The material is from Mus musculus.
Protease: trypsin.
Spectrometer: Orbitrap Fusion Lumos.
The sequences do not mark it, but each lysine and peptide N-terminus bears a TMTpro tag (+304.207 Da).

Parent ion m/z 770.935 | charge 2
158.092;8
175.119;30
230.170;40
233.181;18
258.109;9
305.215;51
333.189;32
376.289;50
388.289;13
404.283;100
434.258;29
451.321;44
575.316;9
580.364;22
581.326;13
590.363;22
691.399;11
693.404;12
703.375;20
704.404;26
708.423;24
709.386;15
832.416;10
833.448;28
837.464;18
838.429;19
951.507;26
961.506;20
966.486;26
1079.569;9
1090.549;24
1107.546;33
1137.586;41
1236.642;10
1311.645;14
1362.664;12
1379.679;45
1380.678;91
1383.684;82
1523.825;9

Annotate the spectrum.
451.32: y1+
580.36: y2+
708.42: y3+
837.46: y4+
951.51: y5+
1137.59: y6+
404.28: b1+
590.36: b2+
704.40: b3+
833.45: b4+
961.51: b5+
1090.55: b6+
691.40: y3-NH3+
376.29: a1+
258.11: EQ internal
305.22: whole tag

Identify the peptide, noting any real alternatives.
VWNEQEK - 99%